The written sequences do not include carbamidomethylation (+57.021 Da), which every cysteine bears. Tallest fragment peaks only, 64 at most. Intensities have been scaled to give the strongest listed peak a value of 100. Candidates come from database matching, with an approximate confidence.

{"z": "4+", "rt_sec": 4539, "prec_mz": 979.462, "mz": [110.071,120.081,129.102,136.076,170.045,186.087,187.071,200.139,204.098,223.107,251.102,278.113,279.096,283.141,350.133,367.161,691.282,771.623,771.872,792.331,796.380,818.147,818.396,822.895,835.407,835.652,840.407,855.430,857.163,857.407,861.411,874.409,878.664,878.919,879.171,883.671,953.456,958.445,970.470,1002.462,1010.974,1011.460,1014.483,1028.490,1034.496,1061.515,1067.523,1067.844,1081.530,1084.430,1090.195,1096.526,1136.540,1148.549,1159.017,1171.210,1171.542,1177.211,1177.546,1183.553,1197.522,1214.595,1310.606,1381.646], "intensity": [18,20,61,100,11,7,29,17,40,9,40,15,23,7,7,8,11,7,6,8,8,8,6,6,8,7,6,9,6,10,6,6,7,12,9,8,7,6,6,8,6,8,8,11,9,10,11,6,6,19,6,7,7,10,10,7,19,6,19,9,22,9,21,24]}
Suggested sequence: DYFGAHTYELLAKPGQFIHTNWTGHGGTVSSSSYNA at M+1 (confidence 65%); or DYFGAHTYELLAKPGQFIHTN[Deamidated]WTGHGGTVSSSSYNA (confidence 10%); or DYFGAHTYELLAKPGQ[Deamidated]FIHTNWTGHGGTVSSSSYNA (confidence 5%)
Source protein: 6-phosphogluconate dehydrogenase, decarboxylating (PGD, P52209) | Location: 448-483 | Organism: Homo sapiens | Precursor neutral mass: 3913.819 Da (M+1 peak)
Labelled peaks for the leading candidate:
* 136.08 = imm Y
* 251.10 = a2
* 204.10 = y2
* 187.07 = y2-NH3
* 1381.65 = b12
* 279.10 = b2
* 1197.52 = b10
* 1310.61 = b11
* 120.08 = imm F
* 1084.43 = b9
* 110.07 = imm H
* 200.14 = AK internal
* 278.11 = YN internal
* 691.28 = b6
* 367.16 = y3
* 792.33 = b7
* 283.14 = PGQ internal
* 186.09 = y2-H2O
* 350.13 = y3-NH3

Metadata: The sample was taken from Homo sapiens. Conditions of this sample: strain: VCaP; material: prostate cancer cell line. Digested with trypsin. Which instrument and fragmentation? Q Exactive Plus and HCD.